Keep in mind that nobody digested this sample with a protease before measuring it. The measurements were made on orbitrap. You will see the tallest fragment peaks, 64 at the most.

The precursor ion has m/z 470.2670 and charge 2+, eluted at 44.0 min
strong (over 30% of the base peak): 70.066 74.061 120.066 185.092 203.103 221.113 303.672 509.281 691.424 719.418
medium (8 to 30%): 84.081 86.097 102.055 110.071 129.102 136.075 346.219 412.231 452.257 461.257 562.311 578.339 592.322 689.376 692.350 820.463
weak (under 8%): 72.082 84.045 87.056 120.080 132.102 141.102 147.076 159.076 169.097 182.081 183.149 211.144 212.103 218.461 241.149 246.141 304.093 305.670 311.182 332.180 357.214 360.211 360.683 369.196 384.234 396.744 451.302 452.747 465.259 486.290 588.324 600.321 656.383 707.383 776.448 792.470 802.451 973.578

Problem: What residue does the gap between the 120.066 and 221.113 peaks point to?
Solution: Gap: 101.047 | Match: threonine (T) | Residue mass: 101.048

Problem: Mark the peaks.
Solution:
70.066	immonium P
74.061	immonium T
86.097	immonium L/I
102.055	y1-H2O
120.066	y1
183.149	internal-PI-CO
203.103	y2-H2O
211.144	internal-PI
221.113	y2
246.141	b5-H2O 2+
303.672	b6 2+
311.182	b3
360.211	b7 2+
384.234	a4
412.231	b4
461.257	parent-H2O 2+
509.281	b5
588.324	b6-H2O
691.424	a7
719.418	b7
792.470	a8
802.451	b8-H2O
820.463	b8

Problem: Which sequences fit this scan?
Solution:
1. GPRTPPITT, 98%

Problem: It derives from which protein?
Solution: Zinc finger CCCH domain-containing protein 13 (ZC3H13, Q5T200), residues 1030 to 1038.

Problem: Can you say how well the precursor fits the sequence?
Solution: Theoretical m/z = 470.2665, thus error = +1.0 ppm.